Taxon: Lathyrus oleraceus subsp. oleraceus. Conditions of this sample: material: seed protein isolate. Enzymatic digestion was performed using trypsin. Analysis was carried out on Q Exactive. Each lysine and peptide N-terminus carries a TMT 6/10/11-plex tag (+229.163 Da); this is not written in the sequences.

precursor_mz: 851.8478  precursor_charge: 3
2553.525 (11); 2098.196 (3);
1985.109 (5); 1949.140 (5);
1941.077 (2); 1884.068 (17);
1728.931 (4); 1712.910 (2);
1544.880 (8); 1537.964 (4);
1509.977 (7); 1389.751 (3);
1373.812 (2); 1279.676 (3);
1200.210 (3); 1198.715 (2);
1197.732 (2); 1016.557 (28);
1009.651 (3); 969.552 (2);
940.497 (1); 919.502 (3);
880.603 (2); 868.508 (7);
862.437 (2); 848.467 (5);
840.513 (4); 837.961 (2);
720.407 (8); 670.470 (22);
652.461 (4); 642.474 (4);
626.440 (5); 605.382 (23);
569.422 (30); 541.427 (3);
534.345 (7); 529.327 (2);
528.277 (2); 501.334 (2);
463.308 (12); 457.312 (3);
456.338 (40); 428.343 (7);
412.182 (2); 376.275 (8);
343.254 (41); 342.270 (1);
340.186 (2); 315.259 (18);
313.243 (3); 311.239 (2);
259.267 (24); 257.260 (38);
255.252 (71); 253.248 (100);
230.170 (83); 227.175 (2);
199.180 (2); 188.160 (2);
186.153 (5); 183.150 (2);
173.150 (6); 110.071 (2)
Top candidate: LLLTPLEGNKPAQDAASK
Est. probability: 0.99
Chemical formula: C106[13C]12H200N25[15N]3O33 | Explained intensity: 59% | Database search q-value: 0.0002 | Observed mass: 2552.522 Da | Stretches of unproven order: P5-L6, G8-N9
Fragment annotation:
- y1, 376.28
- y2, 463.31
- y3, 534.35
- y4, 605.38
- y5, 720.41
- y6, 848.47
- y7, 919.50
- y8, 1016.56
- y9, 1373.81
- y11, 1544.88
- y14, 1884.07
- y15, 1985.11
- y16, 2098.20
- b1, 343.25
- b2, 456.34
- b3, 569.42
- b4, 670.47
- b6, 880.60
- b7, 1009.65
- b10, 1537.96
- b14, 1949.14
- b4-H2O, 652.46
- a1, 315.26
- a2, 428.34
- a3, 541.43
- a4, 642.47
- a10, 1509.98
- parent, 2553.53
- int. LL-CO, 199.18
- int. LL, 227.18
- int. PLE, 340.19
- int. PAQD, 412.18
- int. GNK, 529.33
- int. PLEGNK, 868.51
- tag ion, 230.17